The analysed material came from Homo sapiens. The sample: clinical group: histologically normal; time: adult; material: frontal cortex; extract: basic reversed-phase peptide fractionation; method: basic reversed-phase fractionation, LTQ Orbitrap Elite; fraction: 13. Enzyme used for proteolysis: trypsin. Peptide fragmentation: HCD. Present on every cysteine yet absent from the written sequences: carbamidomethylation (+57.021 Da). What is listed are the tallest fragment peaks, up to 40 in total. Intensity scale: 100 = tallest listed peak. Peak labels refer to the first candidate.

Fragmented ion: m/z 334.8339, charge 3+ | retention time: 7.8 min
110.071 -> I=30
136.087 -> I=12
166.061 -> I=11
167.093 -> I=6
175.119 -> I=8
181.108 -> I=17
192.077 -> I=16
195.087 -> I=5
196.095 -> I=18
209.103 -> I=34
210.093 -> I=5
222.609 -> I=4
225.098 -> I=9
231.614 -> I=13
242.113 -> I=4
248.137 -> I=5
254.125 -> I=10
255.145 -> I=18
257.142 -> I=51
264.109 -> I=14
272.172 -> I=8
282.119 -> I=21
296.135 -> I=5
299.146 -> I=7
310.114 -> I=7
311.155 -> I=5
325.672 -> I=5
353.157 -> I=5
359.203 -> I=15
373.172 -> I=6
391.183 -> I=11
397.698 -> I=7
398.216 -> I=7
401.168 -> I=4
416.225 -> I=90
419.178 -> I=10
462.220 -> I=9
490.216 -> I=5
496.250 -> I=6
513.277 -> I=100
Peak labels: 175.12 (y1 +R), 272.17 (y2 +P), 359.20 (y3 +S), 416.23 (y4 +G), 513.28 (y5 +P), 257.14 (y5^2), 325.67 (y6^2 +H), 397.70 (y8^2 +SG), 311.16 (y9^3 +H), 209.10 (b2 +AH), 296.14 (b3 +S), 353.16 (b4 +G), 490.22 (b5 +H), 255.15 (y2-NH3), 398.22 (y4-H2O), 496.25 (y5-NH3), 248.14 (y5-H2O^2), 181.11 (a2), 462.22 (a5), 167.09 (GH-CO internal), 195.09 (GH internal), 225.10 (HS internal), 242.11 (PGS internal), 264.11 (HSG-H2O internal), 282.12 (HSG internal), 419.18 (HSGH internal), 110.07 (Imm-H)
Proposed sequence: AHSGHPGSPR (prob. 99%)
Elemental formula: C41H63N17O13 | Monoisotopic mass: 1001.4791 Da | Intensity explained: 80% | Cleavages seen: 9 of 9 | Residues the ladder does not order: none